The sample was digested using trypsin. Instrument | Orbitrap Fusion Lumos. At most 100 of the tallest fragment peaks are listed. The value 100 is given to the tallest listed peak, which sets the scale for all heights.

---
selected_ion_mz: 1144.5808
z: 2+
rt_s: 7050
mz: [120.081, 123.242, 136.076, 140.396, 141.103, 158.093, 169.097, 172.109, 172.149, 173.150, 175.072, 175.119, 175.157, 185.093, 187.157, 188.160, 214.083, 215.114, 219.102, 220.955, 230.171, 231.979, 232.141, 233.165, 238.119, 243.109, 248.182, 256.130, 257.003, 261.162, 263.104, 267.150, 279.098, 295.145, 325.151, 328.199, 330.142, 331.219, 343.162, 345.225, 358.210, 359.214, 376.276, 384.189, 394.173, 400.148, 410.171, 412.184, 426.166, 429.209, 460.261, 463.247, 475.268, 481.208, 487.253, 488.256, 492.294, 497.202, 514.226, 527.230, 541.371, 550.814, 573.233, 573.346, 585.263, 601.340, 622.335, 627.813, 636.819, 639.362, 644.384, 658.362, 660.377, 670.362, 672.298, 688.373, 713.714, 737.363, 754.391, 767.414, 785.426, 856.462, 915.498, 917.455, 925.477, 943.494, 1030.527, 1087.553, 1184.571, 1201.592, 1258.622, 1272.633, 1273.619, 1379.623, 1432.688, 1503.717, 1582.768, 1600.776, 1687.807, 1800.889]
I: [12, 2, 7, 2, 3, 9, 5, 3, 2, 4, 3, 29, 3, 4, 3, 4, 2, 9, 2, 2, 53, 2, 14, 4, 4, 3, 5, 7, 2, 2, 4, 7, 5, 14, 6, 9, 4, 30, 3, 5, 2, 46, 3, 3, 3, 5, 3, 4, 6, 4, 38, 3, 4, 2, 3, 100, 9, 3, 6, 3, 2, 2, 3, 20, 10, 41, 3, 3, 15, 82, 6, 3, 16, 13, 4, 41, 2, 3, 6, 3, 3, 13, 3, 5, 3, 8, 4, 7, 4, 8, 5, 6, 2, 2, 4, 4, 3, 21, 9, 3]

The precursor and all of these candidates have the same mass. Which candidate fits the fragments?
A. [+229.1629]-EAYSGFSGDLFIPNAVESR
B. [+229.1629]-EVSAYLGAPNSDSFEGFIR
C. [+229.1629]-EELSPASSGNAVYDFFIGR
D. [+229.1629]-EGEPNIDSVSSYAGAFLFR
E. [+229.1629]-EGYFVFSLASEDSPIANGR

Choice C, [+229.1629]-EELSPASSGNAVYDFFIGR. Series b and y, matched ions: 3 for A, 3 for B, 24 for C, 2 for D and 3 for E.

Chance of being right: 99%
Peak identities:
120.081: immonium F
136.076: immonium Y
141.103: int(PA-CO)
158.093: y1-NH3
169.097: int(PA)
175.072: int(SS)
175.119: y1
185.093: int(SP)
215.114: y2-NH3
230.171: intact tag
232.141: y2
233.165: int(FI-CO)
238.119: int(SPA-H2O)
243.109: int(GNA)
256.130: int(SPA)
261.162: int(FI)
263.104: int(DF)
267.150: int(FF-CO)
279.098: int(YD)
295.145: int(FF)
328.199: y3-NH3
330.142: int(SGNA)
331.219: a1
343.162: int(SPAS)
345.225: y3
359.214: b1
410.171: int(DFF)
426.166: int(YDF)
460.261: a2
475.268: y4-NH3
488.256: b2
492.294: y4
514.226: int(PASSGN)
573.233: int(YDFF)
573.346: a3
601.340: b3
622.335: y5-NH3
639.362: y5
660.377: a4
670.362: b4-H2O
688.373: b4
737.363: y6-NH3
754.391: y6
767.414: b5-H2O
785.426: b5
856.462: b6
915.498: a7
917.455: y7
925.477: b7-H2O
943.494: b7
1030.527: b8
1087.553: b9
1184.571: b10-NH3
1201.592: b10
1258.622: y11
1272.633: b11
1432.688: y13
1503.717: y14
1582.768: y15-H2O
1600.776: y15
1687.807: y16
1800.889: y17